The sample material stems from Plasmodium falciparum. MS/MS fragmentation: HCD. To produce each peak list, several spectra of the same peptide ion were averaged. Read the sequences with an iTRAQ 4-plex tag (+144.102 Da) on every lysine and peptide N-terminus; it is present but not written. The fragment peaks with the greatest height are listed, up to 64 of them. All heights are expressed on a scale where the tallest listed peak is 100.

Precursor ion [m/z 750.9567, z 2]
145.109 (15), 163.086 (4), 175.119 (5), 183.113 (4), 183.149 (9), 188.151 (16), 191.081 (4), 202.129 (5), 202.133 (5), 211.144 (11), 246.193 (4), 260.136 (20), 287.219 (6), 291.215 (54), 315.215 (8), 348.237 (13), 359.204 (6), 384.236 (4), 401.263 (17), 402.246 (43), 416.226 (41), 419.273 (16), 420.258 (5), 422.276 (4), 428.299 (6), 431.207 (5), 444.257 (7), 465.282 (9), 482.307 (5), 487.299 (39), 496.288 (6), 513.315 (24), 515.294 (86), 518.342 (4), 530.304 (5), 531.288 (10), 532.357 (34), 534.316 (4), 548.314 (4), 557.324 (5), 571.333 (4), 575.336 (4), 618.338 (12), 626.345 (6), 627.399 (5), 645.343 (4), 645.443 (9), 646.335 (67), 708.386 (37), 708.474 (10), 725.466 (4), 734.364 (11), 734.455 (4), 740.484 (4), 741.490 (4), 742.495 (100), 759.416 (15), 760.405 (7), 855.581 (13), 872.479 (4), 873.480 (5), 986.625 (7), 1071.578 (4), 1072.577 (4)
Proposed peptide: DVGVMIPLIQK, probability 99%
Mods: only the fixed ones
Residues whose order the peaks leave open: none
Ion assignments: tag ion at 145.109, IP-CO internal at 183.149, IP internal at 211.144, b1+ at 260.136, y1+ at 291.215, b2+ at 359.204, y2-H2O+ at 401.263, y2-NH3+ at 402.246, b3+ at 416.226, y2+ at 419.273, a4+ at 487.299, b4+ at 515.294, y3+ at 532.357, a5+ at 618.338, y4+ at 645.443, b5+ at 646.335, y5-NH3+ at 725.466, y5+ at 742.495, b6+ at 759.416, y6+ at 855.581, y7+ at 986.625